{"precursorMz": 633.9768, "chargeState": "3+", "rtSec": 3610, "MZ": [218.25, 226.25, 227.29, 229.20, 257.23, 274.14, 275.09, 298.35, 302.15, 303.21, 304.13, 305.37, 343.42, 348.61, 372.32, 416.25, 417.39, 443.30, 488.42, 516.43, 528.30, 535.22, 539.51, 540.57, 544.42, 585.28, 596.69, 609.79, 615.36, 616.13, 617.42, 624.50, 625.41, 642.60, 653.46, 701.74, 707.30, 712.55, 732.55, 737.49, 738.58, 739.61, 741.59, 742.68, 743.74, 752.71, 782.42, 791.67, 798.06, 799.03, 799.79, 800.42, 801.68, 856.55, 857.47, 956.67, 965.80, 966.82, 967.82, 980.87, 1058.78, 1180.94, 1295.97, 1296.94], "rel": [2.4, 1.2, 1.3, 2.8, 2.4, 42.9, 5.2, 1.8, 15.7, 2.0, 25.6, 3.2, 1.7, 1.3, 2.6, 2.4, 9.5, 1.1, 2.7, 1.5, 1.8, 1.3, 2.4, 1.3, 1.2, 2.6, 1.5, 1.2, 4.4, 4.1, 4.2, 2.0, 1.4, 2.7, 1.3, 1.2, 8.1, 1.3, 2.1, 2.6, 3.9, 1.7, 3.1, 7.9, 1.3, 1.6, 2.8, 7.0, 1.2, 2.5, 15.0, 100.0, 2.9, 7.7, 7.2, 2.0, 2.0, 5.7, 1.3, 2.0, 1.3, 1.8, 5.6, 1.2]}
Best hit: [+57.0215]-MLDAEDIVNTPKPDER
Estimated probability: 85%
Other possibilities: M[+57.0215]LDAEDIVNTPKPDER (prob. 5%)
Elemental formula: C79H130N22O30S | Theoretical neutral mass: 1898.9044 Da | Error: +2.2 ppm | Explained intensity: 36% | Cleavages seen: 7 of 15 | Source protein: Alpha-actinin-2 (Actn2, Q9JI91) | Taxon: Mus musculus | Precursor neutral mass: 1898.909 Da
Matched peaks for the first candidate: {"y2 +ER": 304.13, "y10++": 585.28, "y11++ +D": 642.60, "y12++ +E": 707.30, "y13++ +A": 742.68, "y15++ +LD": 856.55, "b2 +[+57.0215]-ML": 302.15, "b3 +D": 417.39, "b4 +A": 488.42, "b5 +E": 617.42, "b14++": 799.03, "a2": 274.14}

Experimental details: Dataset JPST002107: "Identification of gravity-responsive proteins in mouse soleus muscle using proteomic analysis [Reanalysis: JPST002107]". The sample analysed here came from Mus musculus. The protein sample was treated with trypsin for digestion. Instrument: LTQ Orbitrap Elite; fragmentation: CID. Fragments were measured at unit resolution, so match them within 0.5 m/z.